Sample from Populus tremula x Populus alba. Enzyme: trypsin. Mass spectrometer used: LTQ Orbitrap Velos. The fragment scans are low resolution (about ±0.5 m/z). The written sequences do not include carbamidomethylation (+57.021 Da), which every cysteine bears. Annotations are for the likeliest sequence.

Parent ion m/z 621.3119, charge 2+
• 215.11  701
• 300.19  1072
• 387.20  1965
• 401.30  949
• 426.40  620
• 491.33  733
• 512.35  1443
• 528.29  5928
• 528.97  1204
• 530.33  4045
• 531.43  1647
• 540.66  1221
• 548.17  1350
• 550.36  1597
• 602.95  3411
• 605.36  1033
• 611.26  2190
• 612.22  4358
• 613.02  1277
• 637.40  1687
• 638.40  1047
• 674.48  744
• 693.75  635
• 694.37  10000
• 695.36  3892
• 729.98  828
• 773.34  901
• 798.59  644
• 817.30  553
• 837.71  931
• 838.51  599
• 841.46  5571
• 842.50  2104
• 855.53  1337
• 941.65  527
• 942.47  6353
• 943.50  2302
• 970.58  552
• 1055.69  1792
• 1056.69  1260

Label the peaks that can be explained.
y3 387.20
y4 550.36
y5 637.40
y6 694.37
y7 841.46
y8 942.47
y9 1055.69
y9 2+ 528.29
b3 300.19
b4 401.30
b6 605.36
b8 855.53
b9 970.58
b5-H2O 530.33
b7-H2O 674.48
parent-H2O 2+ 612.22
b5-H2O isotope 531.43
y6 isotope 695.36
y7 isotope 842.50
y8 isotope 943.50
y9 isotope 1056.69

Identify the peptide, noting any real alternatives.
SVITFGSYS(fo)PR
Assignment confidence: 90%